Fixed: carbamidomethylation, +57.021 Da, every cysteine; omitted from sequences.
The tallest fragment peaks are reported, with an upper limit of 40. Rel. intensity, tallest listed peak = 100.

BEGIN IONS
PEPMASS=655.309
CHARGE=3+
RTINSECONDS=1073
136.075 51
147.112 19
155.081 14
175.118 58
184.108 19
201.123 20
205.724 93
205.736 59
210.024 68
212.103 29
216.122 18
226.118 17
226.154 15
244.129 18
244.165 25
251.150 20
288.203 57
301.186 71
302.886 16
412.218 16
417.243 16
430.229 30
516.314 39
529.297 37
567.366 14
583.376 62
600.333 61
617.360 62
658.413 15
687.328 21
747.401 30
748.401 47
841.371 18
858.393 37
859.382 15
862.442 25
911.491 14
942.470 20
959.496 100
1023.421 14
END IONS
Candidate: KDENSINGM[Oxidation]PNMTVELR (confidence 0.99)
Modified residues: oxidation on M9
Formula: C79H134N24O30S2
Bond coverage: 11 of 16
Neutral mass: 1962.905 Da
Labelled peaks: 175.118 [y1+], 288.203 [y2+], 417.243 [y3+], 516.314 [y4+], 617.360 [y5+], 748.401 [y6+], 862.442 [y7+], 959.496 [y8+], 244.129 [b2+], 687.328 [b6+], 858.393 [b8+], 600.333 [y5-NH3+], 942.470 [y8-NH3+], 226.118 [b2-H2O+], 841.371 [b8-NH3+], 184.108 [int PN-CO], 201.123 [int SI], 212.103 [int PN]

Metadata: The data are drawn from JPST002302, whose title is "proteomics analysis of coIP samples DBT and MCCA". The sample comes from Mus musculus. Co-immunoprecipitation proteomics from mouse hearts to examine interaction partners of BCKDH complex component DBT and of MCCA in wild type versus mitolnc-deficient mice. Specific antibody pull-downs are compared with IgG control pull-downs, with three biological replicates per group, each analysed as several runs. The sample: treatment: anti-DBT antibody pull-down. Digestion enzyme: trypsin. For these measurements the instrument was Q Exactive and fragmentation was done by HCD.